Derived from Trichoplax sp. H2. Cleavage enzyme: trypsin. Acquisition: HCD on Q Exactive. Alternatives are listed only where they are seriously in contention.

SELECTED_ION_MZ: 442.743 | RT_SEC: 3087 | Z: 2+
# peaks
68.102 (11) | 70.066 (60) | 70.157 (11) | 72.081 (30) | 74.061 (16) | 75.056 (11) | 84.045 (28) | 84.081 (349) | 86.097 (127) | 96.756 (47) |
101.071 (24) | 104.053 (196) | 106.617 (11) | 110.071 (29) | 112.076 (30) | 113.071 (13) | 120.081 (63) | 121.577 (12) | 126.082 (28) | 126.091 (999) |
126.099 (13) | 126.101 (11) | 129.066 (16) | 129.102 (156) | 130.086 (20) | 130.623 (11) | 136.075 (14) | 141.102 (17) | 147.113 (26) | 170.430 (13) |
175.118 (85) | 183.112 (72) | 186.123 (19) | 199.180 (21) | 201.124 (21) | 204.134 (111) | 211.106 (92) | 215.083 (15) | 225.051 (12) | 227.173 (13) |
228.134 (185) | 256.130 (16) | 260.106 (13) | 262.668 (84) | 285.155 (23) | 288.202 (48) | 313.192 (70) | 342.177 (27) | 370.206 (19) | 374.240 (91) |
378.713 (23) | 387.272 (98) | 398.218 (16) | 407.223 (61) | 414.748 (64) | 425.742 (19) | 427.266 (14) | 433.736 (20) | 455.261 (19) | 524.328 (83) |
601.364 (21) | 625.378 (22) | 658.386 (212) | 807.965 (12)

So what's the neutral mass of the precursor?
Using (m/z − 1.00728) × 2, the mass is 883.471 Da.

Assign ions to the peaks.
175.12 -> y1, 288.20 -> y2, 387.27 -> y3, 524.33 -> y4, 262.67 -> y4^2, 625.38 -> y5, 313.19 -> y5^2, 378.71 -> y6^2, 407.22 -> y7^2, 129.07 -> b2, 260.11 -> b3, 398.22 -> y7-H2O^2, 101.07 -> a2, 433.74 -> prec-H2O^2, 72.08 -> imm V, 74.06 -> imm T, 86.10 -> imm L/I, 104.05 -> imm M, 110.07 -> imm H

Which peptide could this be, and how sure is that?
AGMTHVLR (0.99)